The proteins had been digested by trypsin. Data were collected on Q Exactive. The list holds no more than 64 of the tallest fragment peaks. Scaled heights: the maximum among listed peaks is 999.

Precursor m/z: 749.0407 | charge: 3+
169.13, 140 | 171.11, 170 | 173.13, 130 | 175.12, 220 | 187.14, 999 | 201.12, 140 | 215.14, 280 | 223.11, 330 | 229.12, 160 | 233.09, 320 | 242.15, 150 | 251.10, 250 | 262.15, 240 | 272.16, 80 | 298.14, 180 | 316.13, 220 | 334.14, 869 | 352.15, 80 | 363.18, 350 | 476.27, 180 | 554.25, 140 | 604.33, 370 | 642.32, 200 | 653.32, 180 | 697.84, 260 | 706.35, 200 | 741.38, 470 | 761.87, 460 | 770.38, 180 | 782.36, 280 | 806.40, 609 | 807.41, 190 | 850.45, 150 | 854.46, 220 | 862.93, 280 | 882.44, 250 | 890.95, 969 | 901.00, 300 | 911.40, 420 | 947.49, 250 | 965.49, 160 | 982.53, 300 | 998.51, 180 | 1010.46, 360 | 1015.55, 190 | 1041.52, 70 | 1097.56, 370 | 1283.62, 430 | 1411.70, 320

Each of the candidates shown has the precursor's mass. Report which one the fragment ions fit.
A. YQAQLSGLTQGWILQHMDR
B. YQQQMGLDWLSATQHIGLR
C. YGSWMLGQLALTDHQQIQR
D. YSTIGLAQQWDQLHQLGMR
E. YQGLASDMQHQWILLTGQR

The peptide is YSTIGLAQQWDQLHQLGMR (D). Ion matches (b and y): 4 for A, 3 for B, 2 for C, 18 for D and 2 for E.

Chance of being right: 90%
Peak assignments:
171.11,internal IG
175.12,y1
187.14,internal TI-CO
215.14,internal TI
223.11,a2
233.09,b2-H2O
242.15,internal QL
251.10,b2
272.16,internal TIG
334.14,b3-H2O
352.15,b3
363.18,y3
476.27,y4
604.33,y5
642.32,y10^2+
697.84,y11-NH3^2+
706.35,y11^2+
741.38,y6
761.87,y12-NH3^2+
770.38,y12^2+
854.46,y7
882.44,y15-NH3^2+
890.95,y15^2+
947.49,y16^2+
965.49,y8-NH3
982.53,y8
1041.52,y18^2+
1097.56,y9
1283.62,y10
1411.70,y11